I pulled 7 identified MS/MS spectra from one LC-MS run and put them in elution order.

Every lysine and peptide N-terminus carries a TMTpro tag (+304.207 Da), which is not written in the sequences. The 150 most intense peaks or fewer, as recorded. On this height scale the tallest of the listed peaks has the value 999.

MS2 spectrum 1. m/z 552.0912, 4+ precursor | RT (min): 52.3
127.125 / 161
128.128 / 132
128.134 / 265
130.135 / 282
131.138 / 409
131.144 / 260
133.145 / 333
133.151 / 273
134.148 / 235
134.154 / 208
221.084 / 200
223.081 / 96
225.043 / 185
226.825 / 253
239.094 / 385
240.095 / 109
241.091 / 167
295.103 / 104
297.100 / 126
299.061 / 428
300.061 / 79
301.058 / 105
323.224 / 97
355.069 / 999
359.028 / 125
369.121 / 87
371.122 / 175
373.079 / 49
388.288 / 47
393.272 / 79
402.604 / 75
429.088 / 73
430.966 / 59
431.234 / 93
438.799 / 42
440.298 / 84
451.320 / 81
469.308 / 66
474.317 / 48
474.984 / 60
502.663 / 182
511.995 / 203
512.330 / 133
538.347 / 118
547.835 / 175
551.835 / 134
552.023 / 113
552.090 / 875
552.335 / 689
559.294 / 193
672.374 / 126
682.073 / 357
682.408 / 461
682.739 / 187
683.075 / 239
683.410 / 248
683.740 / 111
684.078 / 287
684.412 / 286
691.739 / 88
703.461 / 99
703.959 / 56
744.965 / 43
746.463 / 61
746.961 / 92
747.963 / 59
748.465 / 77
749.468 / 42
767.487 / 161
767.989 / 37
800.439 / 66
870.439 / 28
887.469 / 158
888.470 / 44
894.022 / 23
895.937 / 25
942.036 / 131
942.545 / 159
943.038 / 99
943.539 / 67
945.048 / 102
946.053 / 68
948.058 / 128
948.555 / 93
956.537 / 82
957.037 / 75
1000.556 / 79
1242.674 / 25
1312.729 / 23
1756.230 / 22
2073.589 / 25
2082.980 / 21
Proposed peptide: RKAQLLSQIQQQR
Confidence: confident, 99%
Chemical formula: C83[13C]14H171N27[15N]4O26; Explained intensity: 38%; Bond coverage: 7 of 12; Neutral mass: 2204.336 Da
Fragment ions: 127.13 reporter ion, 128.13 reporter ion, 128.13 reporter ion, 130.14 reporter ion, 131.14 reporter ion, 131.14 reporter ion, 133.15 reporter ion, 133.15 reporter ion, 134.15 reporter ion, 134.15 reporter ion, 402.60 b5(3+), 431.23 y3, 438.80 b2-NH3(2+), 440.30 b6(3+), 469.31 b7(3+), 474.32 b3-NH3(2+), 512.00 b8(3+), 512.33 b8(3+) 13C, 538.35 b4-NH3(2+), 547.84 parent-NH3(4+), 552.09 parent(4+), 559.29 y4, 672.37 y5, 703.46 b7(2+), 703.96 b7(2+) 13C, 767.49 b8(2+), 767.99 b8(2+) 13C, 800.44 y6, 870.44 y7-NH3, 887.47 y7, 888.47 y7 13C, 1000.56 y8, 1312.73 y11

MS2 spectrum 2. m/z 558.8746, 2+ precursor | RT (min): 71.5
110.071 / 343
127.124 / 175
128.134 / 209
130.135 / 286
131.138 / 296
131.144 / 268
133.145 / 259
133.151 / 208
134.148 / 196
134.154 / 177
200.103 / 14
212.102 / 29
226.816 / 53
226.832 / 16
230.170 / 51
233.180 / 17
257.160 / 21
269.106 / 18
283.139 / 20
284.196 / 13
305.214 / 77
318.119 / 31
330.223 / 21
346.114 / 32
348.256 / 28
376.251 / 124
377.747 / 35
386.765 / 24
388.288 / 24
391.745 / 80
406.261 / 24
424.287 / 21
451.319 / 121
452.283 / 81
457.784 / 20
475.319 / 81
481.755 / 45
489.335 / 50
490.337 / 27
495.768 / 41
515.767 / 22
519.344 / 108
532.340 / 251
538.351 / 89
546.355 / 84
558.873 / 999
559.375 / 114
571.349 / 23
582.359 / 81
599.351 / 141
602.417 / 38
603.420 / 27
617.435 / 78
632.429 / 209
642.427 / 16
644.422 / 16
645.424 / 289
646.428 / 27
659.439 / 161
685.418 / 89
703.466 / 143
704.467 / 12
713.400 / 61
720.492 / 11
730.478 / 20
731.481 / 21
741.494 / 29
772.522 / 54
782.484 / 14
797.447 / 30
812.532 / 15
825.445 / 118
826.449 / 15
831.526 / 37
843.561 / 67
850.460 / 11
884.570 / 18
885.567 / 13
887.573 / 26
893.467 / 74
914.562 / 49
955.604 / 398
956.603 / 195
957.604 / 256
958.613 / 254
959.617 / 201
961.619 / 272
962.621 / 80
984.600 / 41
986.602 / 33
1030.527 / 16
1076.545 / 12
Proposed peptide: AVALLAVR
Confidence: probable, 90%
Chemical formula: C45[13C]7H94N12[15N]2O12; Explained intensity: 43%; Bond coverage: 6 of 7; Neutral mass: 1115.735 Da
Fragment ions: 127.12 reporter ion, 128.13 reporter ion, 130.14 reporter ion, 131.14 reporter ion, 131.14 reporter ion, 133.15 reporter ion, 133.15 reporter ion, 134.15 reporter ion, 134.15 reporter ion, 257.16 y2-NH3, 305.21 cleaved tag, 348.26 a1, 376.25 b1, 475.32 b2, 546.36 b3, 558.87 parent(2+), 559.38 parent(2+) 13C, 642.43 y6, 659.44 b4, 741.49 y7, 772.52 b5, 843.56 b6

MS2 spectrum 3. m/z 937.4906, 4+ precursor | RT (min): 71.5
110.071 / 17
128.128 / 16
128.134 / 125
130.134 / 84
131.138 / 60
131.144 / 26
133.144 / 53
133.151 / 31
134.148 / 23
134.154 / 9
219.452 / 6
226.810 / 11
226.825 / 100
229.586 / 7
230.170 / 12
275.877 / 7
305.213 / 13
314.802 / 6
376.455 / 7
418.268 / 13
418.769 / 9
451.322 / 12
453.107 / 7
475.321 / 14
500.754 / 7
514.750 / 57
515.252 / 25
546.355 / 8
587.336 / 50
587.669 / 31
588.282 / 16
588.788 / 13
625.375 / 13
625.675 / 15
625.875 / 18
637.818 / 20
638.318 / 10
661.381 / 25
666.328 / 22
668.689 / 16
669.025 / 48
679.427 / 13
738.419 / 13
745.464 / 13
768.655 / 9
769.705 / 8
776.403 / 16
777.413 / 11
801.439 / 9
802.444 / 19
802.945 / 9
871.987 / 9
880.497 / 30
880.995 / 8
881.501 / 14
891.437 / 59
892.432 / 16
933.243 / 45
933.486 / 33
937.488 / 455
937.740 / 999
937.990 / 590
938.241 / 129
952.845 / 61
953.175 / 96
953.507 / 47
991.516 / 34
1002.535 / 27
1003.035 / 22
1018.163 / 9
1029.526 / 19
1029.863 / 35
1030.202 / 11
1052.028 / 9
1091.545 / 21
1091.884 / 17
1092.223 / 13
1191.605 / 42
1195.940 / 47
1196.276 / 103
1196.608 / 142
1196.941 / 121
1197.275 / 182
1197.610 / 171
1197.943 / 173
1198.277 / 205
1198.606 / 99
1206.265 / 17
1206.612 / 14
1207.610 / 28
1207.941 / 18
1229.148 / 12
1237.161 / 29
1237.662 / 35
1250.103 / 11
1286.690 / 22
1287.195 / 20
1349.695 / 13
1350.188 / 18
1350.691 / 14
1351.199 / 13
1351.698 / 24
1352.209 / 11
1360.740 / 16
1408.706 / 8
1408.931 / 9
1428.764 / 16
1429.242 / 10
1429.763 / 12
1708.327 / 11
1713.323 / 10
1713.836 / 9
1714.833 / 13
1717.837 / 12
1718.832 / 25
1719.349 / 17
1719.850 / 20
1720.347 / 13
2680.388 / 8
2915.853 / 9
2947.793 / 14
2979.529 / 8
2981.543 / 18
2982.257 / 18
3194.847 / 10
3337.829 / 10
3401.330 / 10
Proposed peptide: GLADDDHFVGLAIDEDRQPELTAERVEK
Confidence: confident, 99%
Chemical formula: C150[13C]14H262N40[15N]4O55; Explained intensity: 64%; Bond coverage: 18 of 27; Neutral mass: 3745.933 Da
Fragment ions: 110.07 imm(H), 128.13 reporter ion, 128.13 reporter ion, 130.13 reporter ion, 131.14 reporter ion, 131.14 reporter ion, 133.14 reporter ion, 133.15 reporter ion, 134.15 reporter ion, 134.15 reporter ion, 305.21 cleaved tag, 418.27 y4(2+), 418.77 y4(2+) 13C, 451.32 y1, 475.32 b2, 514.75 b7(2+), 515.25 b7(2+) 13C, 546.36 b3, 587.34 y12(3+), 587.67 y12(3+) 13C, 588.28 b8(2+), 588.79 b8(2+) 13C, 625.38 y8(2+), 625.68 y13(3+), 625.88 y8(2+) 13C, 637.82 b9(2+), 638.32 b9(2+) 13C, 661.38 b4, 666.33 b10(2+), 668.69 y14(3+), 679.43 y3, 738.42 y10(2+), 776.40 b5, 777.41 b5 13C, 802.44 y11(2+), 802.95 y11(2+) 13C, 871.99 y12-NH3(2+), 880.50 y12(2+), 881.00 y12(2+) 13C, 881.50 y12(2+) 13C2, 891.44 b6, 933.24 parent-NH3(4+), 933.49 parent-NH3(4+) 13C, 937.49 parent(4+), 937.74 parent(4+) 13C, 937.99 parent(4+) 13C2, 938.24 parent(4+) 13C3, 952.85 y22(3+), 953.18 y22(3+) 13C, 953.51 y22(3+) 13C2, 1002.54 y14(2+), 1003.04 y14(2+) 13C, 1029.53 y24(3+), 1029.86 y24(3+) 13C, 1030.20 y24(3+) 13C2, 1091.55 y26(3+), 1091.88 y26(3+) 13C, 1092.22 y26(3+) 13C2, 1237.16 y19(2+), 1237.66 y19(2+) 13C, 1286.69 y20(2+), 1287.20 y20(2+) 13C, 1428.76 y22(2+)

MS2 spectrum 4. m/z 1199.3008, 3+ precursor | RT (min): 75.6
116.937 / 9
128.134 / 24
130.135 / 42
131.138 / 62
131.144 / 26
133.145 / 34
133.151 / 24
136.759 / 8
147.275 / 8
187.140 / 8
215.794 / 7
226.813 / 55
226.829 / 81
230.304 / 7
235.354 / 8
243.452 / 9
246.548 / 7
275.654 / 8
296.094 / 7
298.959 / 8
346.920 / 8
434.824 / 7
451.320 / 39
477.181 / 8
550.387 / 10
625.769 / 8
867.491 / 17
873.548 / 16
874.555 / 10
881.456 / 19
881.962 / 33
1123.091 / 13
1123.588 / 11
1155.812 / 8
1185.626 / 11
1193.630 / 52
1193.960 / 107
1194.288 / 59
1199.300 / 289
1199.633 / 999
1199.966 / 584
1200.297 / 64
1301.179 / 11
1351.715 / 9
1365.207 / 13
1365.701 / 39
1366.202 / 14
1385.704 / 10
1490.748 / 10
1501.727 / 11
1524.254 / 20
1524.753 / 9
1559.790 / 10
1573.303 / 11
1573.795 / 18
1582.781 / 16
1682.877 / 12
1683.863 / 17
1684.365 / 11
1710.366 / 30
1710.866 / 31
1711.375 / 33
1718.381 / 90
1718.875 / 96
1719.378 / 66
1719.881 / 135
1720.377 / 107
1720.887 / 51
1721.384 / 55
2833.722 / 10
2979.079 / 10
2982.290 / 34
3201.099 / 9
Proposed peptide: RAVIESENSAERDQLLENLQEGMEVK
Confidence: probable, 90%
Chemical formula: C139[13C]14H257N39[15N]4O53S; Explained intensity: 70%; Bond coverage: 6 of 25; Neutral mass: 3594.881 Da
Fragment ions: 128.13 reporter ion, 130.14 reporter ion, 131.14 reporter ion, 131.14 reporter ion, 133.15 reporter ion, 133.15 reporter ion, 451.32 y1, 550.39 y2, 867.49 y5, 873.55 b5, 874.56 b5 13C, 881.46 b13(2+), 881.96 b13(2+) 13C, 1123.09 b17(2+), 1123.59 b17(2+) 13C, 1193.63 parent-NH3(3+), 1193.96 parent-NH3(3+) 13C, 1194.29 parent-NH3(3+) 13C2, 1199.30 parent(3+), 1199.63 parent(3+) 13C, 1199.97 parent(3+) 13C2, 1200.30 parent(3+) 13C3, 1351.72 y9, 1365.21 b21(2+), 1365.70 b21(2+) 13C, 1366.20 b21(2+) 13C2, 1524.25 y24-NH3(2+), 1524.75 y24-NH3(2+) 13C, 1559.79 y25-NH3(2+), 1573.30 b25(2+), 1573.80 b25(2+) 13C

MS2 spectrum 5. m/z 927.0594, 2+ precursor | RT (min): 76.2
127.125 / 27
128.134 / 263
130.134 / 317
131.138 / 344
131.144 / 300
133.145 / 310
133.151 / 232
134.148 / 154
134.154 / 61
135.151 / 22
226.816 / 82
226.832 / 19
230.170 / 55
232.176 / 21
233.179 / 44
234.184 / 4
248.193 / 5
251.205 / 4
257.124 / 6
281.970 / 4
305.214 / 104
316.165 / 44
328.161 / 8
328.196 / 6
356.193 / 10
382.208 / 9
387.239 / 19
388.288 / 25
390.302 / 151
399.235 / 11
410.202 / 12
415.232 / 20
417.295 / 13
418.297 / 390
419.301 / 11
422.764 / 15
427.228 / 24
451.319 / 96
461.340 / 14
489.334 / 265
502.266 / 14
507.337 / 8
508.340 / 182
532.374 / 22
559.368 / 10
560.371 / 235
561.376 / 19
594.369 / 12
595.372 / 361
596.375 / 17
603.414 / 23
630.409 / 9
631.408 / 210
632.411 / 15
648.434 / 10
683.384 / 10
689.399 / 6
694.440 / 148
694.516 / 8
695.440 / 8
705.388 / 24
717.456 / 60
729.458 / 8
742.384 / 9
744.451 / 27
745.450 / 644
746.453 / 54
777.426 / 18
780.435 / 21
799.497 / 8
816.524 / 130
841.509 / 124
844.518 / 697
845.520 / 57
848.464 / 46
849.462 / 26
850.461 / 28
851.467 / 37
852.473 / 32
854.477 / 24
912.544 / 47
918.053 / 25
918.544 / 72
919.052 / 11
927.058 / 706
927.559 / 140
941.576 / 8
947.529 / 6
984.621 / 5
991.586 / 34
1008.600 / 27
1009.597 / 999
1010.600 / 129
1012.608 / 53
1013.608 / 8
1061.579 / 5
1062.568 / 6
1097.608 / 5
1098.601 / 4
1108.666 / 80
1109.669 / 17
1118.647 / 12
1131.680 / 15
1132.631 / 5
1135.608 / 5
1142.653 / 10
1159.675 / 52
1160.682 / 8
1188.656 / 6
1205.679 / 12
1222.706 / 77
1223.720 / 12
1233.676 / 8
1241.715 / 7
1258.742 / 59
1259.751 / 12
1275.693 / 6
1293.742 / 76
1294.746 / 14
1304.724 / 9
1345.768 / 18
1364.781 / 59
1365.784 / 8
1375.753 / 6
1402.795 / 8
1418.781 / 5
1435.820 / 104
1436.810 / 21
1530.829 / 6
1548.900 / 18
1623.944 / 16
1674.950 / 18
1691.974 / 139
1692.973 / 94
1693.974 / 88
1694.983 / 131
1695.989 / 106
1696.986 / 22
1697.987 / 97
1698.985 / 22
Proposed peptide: IAAANVPAFVSGK
Confidence: confident, 99%
Chemical formula: C73[13C]14H143N17[15N]4O22; Explained intensity: 85%; Bond coverage: 12 of 12; Neutral mass: 1852.104 Da
Fragment ions: 127.13 reporter ion, 128.13 reporter ion, 130.13 reporter ion, 131.14 reporter ion, 131.14 reporter ion, 133.15 reporter ion, 133.15 reporter ion, 134.15 reporter ion, 134.15 reporter ion, 135.15 reporter ion, 257.12 AAN internal, 305.21 cleaved tag, 316.17 PAF internal, 328.16 AAAN internal, 356.19 AANV internal, 382.21 ANVP internal, 390.30 a1, 415.23 VPAF internal, 418.30 b1, 419.30 b1 13C, 451.32 y1, 461.34 a2, 489.33 b2, 502.27 PAFVS internal, 508.34 y2, 532.37 a3, 560.37 b3, 561.38 b3 13C, 595.37 y3, 596.38 y3 13C, 603.41 a4, 631.41 b4, 632.41 b4 13C, 694.44 y4, 695.44 y4 13C, 717.46 a5, 745.45 b5, 746.45 b5 13C, 816.52 a6, 841.51 y5, 844.52 b6, 845.52 b6 13C, 912.54 y6, 918.05 parent-H2O(2+), 918.54 parent-NH3(2+), 919.05 parent-NH3(2+) 13C, 927.06 parent(2+), 927.56 parent(2+) 13C, 941.58 b7, 991.59 y7-H2O, 1009.60 y7, 1010.60 y7 13C, 1012.61 b8, 1013.61 b8 13C, 1108.67 y8, 1109.67 y8 13C, 1131.68 a9, 1142.65 b9-NH3, 1159.68 b9, 1160.68 b9 13C, 1205.68 y9-NH3, 1222.71 y9, 1223.72 y9 13C, 1241.72 b10-NH3, 1258.74 b10, 1259.75 b10 13C, 1293.74 y10, 1294.75 y10 13C, 1345.77 b11, 1364.78 y11, 1365.78 y11 13C, 1402.80 b12, 1418.78 y12-NH3, 1435.82 y12

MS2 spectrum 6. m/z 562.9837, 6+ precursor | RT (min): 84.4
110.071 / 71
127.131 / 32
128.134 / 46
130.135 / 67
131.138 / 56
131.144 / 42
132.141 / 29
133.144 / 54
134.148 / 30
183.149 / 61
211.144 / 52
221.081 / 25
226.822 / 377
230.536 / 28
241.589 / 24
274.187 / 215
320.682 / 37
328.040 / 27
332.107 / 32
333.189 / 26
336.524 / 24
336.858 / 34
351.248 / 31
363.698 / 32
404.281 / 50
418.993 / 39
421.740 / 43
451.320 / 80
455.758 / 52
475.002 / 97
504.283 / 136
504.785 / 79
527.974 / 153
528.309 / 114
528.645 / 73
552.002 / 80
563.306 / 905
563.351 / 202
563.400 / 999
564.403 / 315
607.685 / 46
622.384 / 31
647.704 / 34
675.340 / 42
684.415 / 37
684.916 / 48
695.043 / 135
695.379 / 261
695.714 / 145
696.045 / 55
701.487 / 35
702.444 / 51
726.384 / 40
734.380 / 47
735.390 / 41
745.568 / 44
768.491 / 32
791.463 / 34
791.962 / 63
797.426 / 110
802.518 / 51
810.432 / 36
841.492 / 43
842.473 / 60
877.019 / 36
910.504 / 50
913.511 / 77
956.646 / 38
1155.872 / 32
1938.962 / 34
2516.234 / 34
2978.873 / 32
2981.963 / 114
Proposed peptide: VLALAALHHHVDVASEDALVPLASHLDVR
Confidence: probable, 90%
Chemical formula: C145[13C]7H247N41[15N]2O43; Explained intensity: 36%; Bond coverage: 11 of 28; Neutral mass: 3371.859 Da
Fragment ions: 110.07 imm(H), 127.13 reporter ion, 128.13 reporter ion, 130.14 reporter ion, 131.14 reporter ion, 131.14 reporter ion, 132.14 reporter ion, 133.14 reporter ion, 134.15 reporter ion, 274.19 y2, 332.11 SED internal, 336.52 y9(3+), 363.70 y6(2+), 404.28 b1, 455.76 y8(2+), 504.28 y9(2+), 504.79 y9(2+) 13C, 527.97 b12(3+), 528.31 b12(3+) 13C, 528.65 b12(3+) 13C2, 684.42 b10(2+), 684.92 b10(2+) 13C, 695.04 b17(3+), 695.38 b17(3+) 13C, 695.71 b17(3+) 13C2, 696.05 b17(3+) 13C3, 701.49 b4, 726.38 y6, 791.46 b12(2+), 791.96 b12(2+) 13C, 797.43 y7, 910.50 y8, 956.65 b7

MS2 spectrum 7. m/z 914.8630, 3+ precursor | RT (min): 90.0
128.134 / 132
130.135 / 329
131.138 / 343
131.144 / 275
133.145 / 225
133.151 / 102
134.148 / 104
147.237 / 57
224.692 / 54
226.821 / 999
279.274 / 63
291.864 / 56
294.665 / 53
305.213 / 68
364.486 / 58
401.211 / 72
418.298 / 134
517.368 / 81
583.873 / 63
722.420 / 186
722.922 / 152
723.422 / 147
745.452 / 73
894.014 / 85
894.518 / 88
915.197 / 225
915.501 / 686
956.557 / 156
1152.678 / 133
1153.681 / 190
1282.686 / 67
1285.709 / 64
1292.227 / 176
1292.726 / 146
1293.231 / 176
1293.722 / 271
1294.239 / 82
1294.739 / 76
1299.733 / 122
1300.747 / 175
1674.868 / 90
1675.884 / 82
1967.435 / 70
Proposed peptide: LVTKDYDFPVPVFVLPER
Confidence: probable, 90%
Chemical formula: C119[13C]14H206N24[15N]4O33; Explained intensity: 43%; Bond coverage: 6 of 17; Neutral mass: 2741.567 Da
Fragment ions: 128.13 reporter ion, 130.14 reporter ion, 131.14 reporter ion, 131.14 reporter ion, 133.15 reporter ion, 133.15 reporter ion, 134.15 reporter ion, 305.21 cleaved tag, 401.21 y3, 418.30 b1, 517.37 b2, 722.42 b7(2+), 722.92 b7(2+) 13C, 723.42 b7(2+) 13C2, 894.01 b10(2+), 894.52 b10(2+) 13C, 956.56 y8, 1152.68 y10, 1153.68 y10 13C

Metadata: Enzyme: trypsin. Which instrument? Orbitrap Fusion Lumos.